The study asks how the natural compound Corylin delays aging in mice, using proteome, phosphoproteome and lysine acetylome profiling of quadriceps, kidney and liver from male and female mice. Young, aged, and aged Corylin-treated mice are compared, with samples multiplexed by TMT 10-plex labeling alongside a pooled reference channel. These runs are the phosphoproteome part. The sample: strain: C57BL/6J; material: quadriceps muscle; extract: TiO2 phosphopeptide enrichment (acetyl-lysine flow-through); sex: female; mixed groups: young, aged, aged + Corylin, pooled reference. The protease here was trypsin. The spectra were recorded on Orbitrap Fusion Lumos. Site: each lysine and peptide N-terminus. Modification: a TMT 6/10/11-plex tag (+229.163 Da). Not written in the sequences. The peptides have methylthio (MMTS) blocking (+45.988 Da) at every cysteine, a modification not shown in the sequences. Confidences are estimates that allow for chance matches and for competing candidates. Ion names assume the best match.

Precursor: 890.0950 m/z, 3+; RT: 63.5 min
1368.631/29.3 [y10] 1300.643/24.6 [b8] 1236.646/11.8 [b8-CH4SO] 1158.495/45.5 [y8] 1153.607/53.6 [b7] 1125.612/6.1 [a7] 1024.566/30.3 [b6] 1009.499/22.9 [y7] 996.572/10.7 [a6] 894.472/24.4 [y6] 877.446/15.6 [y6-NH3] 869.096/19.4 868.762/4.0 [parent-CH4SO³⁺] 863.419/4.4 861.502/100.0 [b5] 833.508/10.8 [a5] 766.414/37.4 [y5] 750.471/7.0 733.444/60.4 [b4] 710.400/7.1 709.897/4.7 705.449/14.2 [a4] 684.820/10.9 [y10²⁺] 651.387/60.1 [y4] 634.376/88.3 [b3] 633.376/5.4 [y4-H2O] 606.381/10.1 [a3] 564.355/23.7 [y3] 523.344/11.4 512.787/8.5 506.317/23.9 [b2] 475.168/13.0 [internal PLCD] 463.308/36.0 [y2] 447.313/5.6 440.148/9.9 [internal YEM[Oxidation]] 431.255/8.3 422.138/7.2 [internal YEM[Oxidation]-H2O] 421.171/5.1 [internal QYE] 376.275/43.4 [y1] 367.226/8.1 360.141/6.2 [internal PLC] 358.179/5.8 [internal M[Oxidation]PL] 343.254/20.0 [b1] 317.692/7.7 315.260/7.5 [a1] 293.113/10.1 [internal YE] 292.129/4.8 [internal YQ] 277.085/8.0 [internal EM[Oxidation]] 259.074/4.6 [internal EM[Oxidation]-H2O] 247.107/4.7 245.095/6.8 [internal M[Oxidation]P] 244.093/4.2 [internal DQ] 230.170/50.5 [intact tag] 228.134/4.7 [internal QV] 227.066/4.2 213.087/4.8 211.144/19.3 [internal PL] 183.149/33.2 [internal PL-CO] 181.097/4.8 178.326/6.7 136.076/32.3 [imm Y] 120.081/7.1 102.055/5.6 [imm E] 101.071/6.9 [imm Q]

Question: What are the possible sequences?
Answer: LYQVQYEM[Oxidation]PLCDQDSTSK - 0.99

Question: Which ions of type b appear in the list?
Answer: b1, b2, b3, b4, b5, b6, b7 and b8.

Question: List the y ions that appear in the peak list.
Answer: y1, y2, y3, y4, y5, y6, y7, y8 and y10.

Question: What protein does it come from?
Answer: Synaptophysin-like protein 2 (Sypl2, O89104), residues 86 to 103.